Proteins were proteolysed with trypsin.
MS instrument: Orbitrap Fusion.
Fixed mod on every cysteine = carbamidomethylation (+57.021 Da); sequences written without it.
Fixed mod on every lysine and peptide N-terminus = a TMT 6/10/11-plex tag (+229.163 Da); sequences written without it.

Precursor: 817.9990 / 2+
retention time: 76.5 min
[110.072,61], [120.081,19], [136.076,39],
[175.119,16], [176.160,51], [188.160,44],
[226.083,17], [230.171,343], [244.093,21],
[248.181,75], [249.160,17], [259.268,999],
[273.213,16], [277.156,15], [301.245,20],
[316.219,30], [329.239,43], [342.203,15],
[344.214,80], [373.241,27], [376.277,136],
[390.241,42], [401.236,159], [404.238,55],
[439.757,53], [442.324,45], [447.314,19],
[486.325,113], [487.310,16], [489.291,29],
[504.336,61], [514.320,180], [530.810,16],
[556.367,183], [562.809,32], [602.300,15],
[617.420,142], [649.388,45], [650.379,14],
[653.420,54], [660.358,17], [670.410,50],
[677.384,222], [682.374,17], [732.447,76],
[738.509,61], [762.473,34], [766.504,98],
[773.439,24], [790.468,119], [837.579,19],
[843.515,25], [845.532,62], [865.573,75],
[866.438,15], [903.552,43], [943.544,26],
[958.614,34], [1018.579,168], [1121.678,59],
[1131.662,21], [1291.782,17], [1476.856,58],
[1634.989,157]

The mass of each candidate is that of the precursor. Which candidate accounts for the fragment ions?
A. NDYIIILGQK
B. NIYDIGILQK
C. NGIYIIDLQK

Option C: NGIYIIDLQK.

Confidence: very high
Interpreted peaks: 136.076 -> imm. Y | 230.171 -> intact tag | 316.219 -> a1 | 342.203 -> int(IID) | 344.214 -> b1 | 373.241 -> a2 | 376.277 -> y1 | 390.241 -> int(IYI) | 401.236 -> b2 | 486.325 -> a3 | 487.310 -> y2-NH3 | 504.336 -> y2 | 514.320 -> b3 | 617.420 -> y3 | 649.388 -> a4 | 660.358 -> b4-NH3 | 677.384 -> b4 | 732.447 -> y4 | 762.473 -> a5 | 773.439 -> b5-NH3 | 790.468 -> b5 | 845.532 -> y5 | 903.552 -> b6 | 958.614 -> y6 | 1018.579 -> b7 | 1121.678 -> y7 | 1131.662 -> b8 | 1291.782 -> y9 | 1634.989 -> precursor